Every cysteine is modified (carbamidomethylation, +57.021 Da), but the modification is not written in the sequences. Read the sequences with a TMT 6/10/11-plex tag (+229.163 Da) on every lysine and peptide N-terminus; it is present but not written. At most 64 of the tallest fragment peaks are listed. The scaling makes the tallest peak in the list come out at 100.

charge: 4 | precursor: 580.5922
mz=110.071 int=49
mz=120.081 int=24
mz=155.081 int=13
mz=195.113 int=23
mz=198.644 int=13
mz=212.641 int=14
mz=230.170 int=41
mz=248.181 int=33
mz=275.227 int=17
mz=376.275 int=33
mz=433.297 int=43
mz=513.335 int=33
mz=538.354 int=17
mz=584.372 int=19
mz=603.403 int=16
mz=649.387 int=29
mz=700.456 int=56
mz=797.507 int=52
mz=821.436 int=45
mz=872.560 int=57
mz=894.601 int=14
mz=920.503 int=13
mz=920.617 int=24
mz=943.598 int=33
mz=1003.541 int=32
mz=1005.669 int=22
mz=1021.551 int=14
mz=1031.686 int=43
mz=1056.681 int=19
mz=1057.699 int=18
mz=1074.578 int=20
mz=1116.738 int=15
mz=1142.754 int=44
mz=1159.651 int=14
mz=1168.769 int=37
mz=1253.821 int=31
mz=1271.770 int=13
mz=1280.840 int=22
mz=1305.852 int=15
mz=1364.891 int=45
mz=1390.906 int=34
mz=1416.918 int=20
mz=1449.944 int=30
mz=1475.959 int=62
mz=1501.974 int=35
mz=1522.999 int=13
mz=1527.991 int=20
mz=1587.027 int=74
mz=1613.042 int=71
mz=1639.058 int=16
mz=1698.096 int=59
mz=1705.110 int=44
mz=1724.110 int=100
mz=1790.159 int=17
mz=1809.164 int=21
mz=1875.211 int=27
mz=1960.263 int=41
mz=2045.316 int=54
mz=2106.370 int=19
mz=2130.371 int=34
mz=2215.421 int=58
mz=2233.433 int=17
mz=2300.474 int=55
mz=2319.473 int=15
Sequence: PPPQGDVTALFLGPPGLGK [confident, 99%]
Chemical formula: C103[13C]8H177N23[15N]2O28
Calculated mass: 2318.3404 Da
Matched intensity: 20%
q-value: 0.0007
Source protein: Immunity-related GTPase family Q protein (IRGQ, Q8WZA9)
Order taken from the database: P1-Q4, G5-D6, A9-G13, G16-L17
Fragment annotation:
120.081: imm. F
230.170: intact tag
376.275: y1
433.297: y2
603.403: y4
649.387: b4
700.456: y5
797.507: y6
821.436: b6
920.503: b7
1003.541: b8-18
1021.551: b8
1074.578: b9-18

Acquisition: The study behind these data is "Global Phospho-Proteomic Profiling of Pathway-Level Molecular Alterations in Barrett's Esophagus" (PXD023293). The sample was prepared from Homo sapiens. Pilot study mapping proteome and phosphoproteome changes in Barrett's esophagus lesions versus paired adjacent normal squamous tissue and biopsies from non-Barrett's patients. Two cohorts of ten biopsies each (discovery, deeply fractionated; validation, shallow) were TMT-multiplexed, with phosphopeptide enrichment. Recorded for this sample: material: esophageal biopsy; multiplexed: Barrett's esophagus, paired adjacent normal and non-Barrett's control biopsies. The enzyme used for digestion was trypsin. Note that the instrument was Q Exactive HF-X. Note that fragments of known charge are reported as if singly charged.